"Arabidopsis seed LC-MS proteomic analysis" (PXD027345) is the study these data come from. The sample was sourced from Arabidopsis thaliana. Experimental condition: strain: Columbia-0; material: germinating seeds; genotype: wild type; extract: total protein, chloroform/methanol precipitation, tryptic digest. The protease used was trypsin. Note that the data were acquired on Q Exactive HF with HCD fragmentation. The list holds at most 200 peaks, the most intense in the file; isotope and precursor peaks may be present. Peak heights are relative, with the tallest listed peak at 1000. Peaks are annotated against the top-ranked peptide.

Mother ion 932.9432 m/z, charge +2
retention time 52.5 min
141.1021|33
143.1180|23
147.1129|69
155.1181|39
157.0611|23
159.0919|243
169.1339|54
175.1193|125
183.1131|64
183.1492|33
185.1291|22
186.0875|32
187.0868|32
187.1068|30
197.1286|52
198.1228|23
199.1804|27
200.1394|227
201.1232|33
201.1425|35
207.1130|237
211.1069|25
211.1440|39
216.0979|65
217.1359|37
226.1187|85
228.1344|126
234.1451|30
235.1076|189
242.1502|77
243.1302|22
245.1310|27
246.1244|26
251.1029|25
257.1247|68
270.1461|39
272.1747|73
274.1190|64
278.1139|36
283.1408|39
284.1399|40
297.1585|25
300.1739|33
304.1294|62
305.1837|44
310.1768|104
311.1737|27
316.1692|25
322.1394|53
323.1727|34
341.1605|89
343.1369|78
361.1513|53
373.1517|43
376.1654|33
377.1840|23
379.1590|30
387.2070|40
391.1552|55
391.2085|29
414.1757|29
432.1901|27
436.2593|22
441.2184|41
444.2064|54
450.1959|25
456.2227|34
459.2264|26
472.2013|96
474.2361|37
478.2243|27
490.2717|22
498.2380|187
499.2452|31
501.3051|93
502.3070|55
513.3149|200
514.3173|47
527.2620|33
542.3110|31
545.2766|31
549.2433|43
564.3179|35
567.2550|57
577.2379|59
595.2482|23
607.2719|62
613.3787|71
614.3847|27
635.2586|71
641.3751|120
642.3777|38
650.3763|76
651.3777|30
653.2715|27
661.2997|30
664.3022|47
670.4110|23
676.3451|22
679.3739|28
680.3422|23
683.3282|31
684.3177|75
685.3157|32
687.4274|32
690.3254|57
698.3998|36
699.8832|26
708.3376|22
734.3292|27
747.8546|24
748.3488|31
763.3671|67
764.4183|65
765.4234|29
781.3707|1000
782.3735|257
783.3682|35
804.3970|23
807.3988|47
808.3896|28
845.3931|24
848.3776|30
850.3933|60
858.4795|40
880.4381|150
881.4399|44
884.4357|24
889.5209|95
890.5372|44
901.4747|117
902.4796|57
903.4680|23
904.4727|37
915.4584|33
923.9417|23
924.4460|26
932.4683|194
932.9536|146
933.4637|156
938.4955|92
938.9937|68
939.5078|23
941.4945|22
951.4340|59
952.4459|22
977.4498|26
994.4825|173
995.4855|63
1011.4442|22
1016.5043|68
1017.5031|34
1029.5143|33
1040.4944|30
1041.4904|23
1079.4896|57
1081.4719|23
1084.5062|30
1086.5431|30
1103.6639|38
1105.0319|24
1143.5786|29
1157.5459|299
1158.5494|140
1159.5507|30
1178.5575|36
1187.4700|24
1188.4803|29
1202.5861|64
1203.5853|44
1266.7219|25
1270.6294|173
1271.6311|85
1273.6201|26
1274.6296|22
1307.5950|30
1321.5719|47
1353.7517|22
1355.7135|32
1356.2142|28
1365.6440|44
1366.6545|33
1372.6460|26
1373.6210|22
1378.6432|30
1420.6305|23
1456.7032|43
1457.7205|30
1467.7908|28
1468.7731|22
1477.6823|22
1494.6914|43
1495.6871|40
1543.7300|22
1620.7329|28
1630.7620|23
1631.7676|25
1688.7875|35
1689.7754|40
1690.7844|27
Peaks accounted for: y1 +K = 147.1129, y2 +Y = 310.1768, y3 +M = 441.2184, y4 +G = 498.2380, y5 +W = 684.3177, y6 +P = 781.3707, y7 +V = 880.4381, y8 +N = 994.4825, y9 +Y = 1157.5459, y10 +L = 1270.6294, y11 +W = 1456.7032, y12 +S = 1543.7300, y13 +S = 1630.7620, b2 +AY = 235.1076, b3 +S = 322.1394, b5 +SW = 595.2482, b6 +L = 708.3376, b9 +YNV = 1084.5062, y8-17 = 977.4498, y12-18^2 = 763.3671, b3-18 = 304.1294, b5-18 = 577.2379, b6-18 = 690.3254, a2 = 207.1130, a5 = 567.2550, a6 = 680.3422, precursor-18^2 = 923.9417, internal-VP-28 = 169.1339, internal-VP = 197.1286, internal-SW-28 = 246.1244, internal-YS = 251.1029, internal-SW = 274.1190, internal-YN = 278.1139, internal-PW = 284.1399, internal-NVP = 311.1737, internal-PWG = 341.1605, internal-SSW = 361.1513, internal-YNV = 377.1840, internal-PWGM = 472.2013, internal-SSWL = 474.2361, imm(W) = 159.0919, y4+i = 499.2452, y5+i = 685.3157, y6+i = 782.3735, y7+i = 881.4399, precursor-18^2+i = 924.4460, y8+i = 995.4855, y9+i = 1158.5494, y9+2i = 1159.5507, y10+i = 1271.6311, y13+i = 1631.7676
Best match: AYSSWLYNVPWGMYK, probability 99%
Mods: none; Formula: C91H121N19O22S; Theoretical neutral mass: 1863.8654 Da; Error: +3.4 ppm; Matched intensity: 42%; Bond coverage: 13 of 14; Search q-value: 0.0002; Residues the ladder does not order: A1-Y2